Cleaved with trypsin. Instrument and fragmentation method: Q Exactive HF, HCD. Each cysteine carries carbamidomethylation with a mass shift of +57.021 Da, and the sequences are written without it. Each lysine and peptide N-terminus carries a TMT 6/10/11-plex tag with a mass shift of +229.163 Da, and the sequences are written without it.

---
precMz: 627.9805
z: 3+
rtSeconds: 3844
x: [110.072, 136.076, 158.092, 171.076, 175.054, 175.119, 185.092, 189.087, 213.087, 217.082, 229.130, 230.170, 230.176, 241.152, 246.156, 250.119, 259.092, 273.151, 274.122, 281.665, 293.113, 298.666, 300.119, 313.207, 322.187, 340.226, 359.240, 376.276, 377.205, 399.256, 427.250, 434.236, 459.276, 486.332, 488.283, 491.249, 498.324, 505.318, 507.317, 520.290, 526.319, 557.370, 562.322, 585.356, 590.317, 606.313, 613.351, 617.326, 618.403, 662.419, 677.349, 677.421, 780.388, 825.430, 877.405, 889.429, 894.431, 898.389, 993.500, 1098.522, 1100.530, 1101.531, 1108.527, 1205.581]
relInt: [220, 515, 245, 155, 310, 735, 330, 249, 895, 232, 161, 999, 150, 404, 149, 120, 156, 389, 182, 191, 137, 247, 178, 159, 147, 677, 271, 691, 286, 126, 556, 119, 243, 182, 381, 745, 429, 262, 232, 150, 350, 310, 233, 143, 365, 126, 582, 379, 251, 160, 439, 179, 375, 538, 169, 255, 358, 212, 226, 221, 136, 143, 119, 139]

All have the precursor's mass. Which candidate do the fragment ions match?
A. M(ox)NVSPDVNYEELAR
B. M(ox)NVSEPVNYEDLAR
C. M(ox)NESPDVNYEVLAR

Answer: A, M(ox)NVSPDVNYEELAR. Compare the matched b and y ions: 15 for A, 8 for B and 5 for C.

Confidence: 0.99
Marked peaks: y1 at 175.119, y2 at 246.156, y3 at 359.240, y4 at 488.283, y5 at 617.326, y6 at 780.388, y7 at 894.431, y8 at 993.500, y9 at 1108.527, y10 at 1205.581, b1 at 377.205, b2 at 491.249, b3 at 590.317, b4 at 677.349, b6 at 889.429, y1-NH3 at 158.092, y2-NH3 at 229.130, y7-NH3 at 877.405, b2-CH4SO at 427.250, b3-CH4SO at 526.319, b4-CH4SO at 613.351, b6-CH4SO at 825.430, a3 at 562.322, SPD internal at 300.119, Imm-Y at 136.076, whole tag at 230.170